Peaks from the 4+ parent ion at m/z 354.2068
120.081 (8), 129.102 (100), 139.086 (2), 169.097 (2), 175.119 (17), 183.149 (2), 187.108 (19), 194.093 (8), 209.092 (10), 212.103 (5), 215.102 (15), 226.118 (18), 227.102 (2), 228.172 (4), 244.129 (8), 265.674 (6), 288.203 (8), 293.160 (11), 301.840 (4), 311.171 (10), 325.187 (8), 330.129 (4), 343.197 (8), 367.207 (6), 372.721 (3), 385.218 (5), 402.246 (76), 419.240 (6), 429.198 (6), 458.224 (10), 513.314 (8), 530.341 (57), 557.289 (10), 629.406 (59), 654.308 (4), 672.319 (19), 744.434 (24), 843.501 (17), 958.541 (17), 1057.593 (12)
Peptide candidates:
- IDKVDVDVKNLR: very high, 99%
Modifications: none | Precursor error: -0.4 ppm | Matched intensity: 59% | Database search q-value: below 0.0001 | Protein match: DNA ligase (SMACR_00082, A0A8S8ZKB7) | Protein's organism: Sordaria macrospora | Precursor neutral mass: 1412.798 Da | Residues the ladder does not order: I1-K3, V4-D5
Fragment ions: 175.119 (y1) | 187.108 (int. VD-CO) | 215.102 (int. VD) | 228.172 (int. KV) | 244.129 (int. DK) | 265.674 (y4^2) | 288.203 (y2) | 330.129 (int. DVD) | 343.197 (int. DKV) | 372.721 (y6^2) | 385.218 (y3-NH3) | 402.246 (y3) | 429.198 (int. VDVD) | 458.224 (int. DKVD) | 513.314 (y4-NH3) | 530.341 (y4) | 629.406 (y5) | 744.434 (y6) | 843.501 (y7) | 1057.593 (y9)

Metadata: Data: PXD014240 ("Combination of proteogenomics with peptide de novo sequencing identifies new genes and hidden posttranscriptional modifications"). The specimen is from Sordaria macrospora. Conditions of this sample: strain: R19027 (wild type); genotype: wild type; genome: PRJNA391581; material: mycelium; time: 7 days; medium: BMM liquid medium; method: trypsin digestion, pH 8. The proteins had been digested by trypsin.